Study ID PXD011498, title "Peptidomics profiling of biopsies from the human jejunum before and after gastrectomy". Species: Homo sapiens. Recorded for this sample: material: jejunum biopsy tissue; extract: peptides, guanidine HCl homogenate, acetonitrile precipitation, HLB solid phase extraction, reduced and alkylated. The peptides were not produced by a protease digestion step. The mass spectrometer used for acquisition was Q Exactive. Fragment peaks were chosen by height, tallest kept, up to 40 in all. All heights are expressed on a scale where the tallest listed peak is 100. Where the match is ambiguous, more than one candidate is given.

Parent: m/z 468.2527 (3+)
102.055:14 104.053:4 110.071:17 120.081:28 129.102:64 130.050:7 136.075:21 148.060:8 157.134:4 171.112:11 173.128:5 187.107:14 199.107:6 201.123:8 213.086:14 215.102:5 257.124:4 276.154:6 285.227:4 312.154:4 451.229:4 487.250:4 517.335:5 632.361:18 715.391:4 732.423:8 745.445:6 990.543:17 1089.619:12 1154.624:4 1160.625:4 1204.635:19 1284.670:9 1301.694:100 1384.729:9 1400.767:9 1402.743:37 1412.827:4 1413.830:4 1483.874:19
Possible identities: {"TPDVSSALDKLKE": "99%"}
Modified residues: none
Calculated monoisotopic mass: 1401.7351 Da
Share of listed intensity explained: 57%
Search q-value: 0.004
Taxon: Homo sapiens
Neutral mass: 1401.736 Da
Order taken from the database: S5-A7, K10-L11
Peak labels:
102.055 14 imm(E)
104.053 4 unknown
110.071 17 unknown
120.081 28 unknown
129.102 64 unknown
130.050 7 y1-H2O+
136.075 21 unknown
148.060 8 y1+
157.134 4 unknown
171.112 11 a2+
173.128 5 unknown
187.107 14 int. VS
199.107 6 b2+
201.123 8 unknown
213.086 14 int. PD
215.102 5 int. DV
257.124 4 unknown
276.154 6 y2+
285.227 4 unknown
312.154 4 int. PDV
451.229 4 unknown
487.250 4 unknown
517.335 5 y4+
632.361 18 y5+
715.391 4 unknown
732.423 8 unknown
745.445 6 y6+
990.543 17 y9+
1089.619 12 y10+
1154.624 4 unknown
1160.625 4 unknown
1204.635 19 y11+
1284.670 9 y12-NH3+
1301.694 100 y12+
1384.729 9 unknown
1400.767 9 unknown
1402.743 37 precursor+
1412.827 4 unknown
1413.830 4 unknown
1483.874 19 unknown